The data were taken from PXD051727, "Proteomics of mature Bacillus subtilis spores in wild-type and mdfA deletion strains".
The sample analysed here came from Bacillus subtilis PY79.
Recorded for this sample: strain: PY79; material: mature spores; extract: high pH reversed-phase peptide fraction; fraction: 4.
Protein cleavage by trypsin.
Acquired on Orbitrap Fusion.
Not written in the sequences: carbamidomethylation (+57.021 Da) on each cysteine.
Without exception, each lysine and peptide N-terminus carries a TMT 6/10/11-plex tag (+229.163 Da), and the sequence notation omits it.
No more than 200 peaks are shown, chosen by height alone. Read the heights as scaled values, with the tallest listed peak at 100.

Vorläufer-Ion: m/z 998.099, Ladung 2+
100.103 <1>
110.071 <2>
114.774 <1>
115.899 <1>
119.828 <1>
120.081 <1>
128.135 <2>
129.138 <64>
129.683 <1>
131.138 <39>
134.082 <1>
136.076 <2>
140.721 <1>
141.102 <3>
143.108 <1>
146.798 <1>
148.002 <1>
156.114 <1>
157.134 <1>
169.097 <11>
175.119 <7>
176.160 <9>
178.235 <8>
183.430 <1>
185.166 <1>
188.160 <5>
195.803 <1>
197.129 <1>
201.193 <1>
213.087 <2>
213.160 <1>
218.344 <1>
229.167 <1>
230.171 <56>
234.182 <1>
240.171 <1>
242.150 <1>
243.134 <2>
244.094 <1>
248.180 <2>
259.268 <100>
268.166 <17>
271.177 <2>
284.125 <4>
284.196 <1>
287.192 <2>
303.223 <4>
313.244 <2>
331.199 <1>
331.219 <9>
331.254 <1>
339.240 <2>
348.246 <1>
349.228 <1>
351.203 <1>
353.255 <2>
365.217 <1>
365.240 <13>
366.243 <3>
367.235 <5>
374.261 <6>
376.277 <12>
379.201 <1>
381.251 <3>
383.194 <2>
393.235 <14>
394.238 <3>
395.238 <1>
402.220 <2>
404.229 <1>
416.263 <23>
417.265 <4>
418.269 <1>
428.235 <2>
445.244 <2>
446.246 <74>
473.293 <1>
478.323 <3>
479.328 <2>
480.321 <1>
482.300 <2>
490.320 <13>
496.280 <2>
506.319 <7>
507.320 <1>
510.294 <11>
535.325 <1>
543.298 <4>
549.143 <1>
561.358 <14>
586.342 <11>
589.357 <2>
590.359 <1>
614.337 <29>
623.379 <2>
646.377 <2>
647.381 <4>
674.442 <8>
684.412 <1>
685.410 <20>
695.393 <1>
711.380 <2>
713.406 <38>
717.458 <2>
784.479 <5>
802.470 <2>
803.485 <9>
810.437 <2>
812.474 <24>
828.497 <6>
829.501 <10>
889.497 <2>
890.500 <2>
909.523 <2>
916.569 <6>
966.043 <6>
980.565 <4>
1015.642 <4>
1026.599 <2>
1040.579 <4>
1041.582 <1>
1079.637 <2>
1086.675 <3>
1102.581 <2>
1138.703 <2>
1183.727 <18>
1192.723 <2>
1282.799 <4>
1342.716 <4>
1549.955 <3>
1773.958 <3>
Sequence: TDPAVVPAVIEIANK
Confidence in the match: 99%
Chemical formula: C85[13C]8H157N19[15N]2O26
Theoretical neutral mass: 1994.1818 Da
Share of listed intensity explained: 61%
Cleavages seen: 14 of 14
Protein's organism: Bacillus subtilis
Residues the ladder does not order: none
Peak labels: tag reporter = 128.135, tag reporter = 129.138, tag reporter = 131.138, whole tag = 230.171, internal-PAV = 268.166, internal-DPA = 284.125, internal-AVI = 284.196, a1 = 303.223, b1 = 331.219, internal-PAVV = 367.235, y1 = 376.277, internal-PAVI = 381.251, internal-DPAV = 383.194, b2-H2O = 428.235, b2 = 446.246, y2-NH3 = 473.293, y2 = 490.320, internal-PAVIE = 510.294, y8-NH3(2+) = 535.325, b3 = 543.298, y3 = 561.358, a4 = 586.342, b4 = 614.337, internal-PAVIEI = 623.379, y4 = 674.442, a5 = 685.410, b5-H2O = 695.393, b5 = 713.406, a6 = 784.479, y5 = 803.485, b6 = 812.474, b7 = 909.523, y6 = 916.569, b8 = 980.565, y7 = 1015.642, b9 = 1079.637, y8 = 1086.675, y9 = 1183.727, b10 = 1192.723, y10 = 1282.799, y13 = 1549.955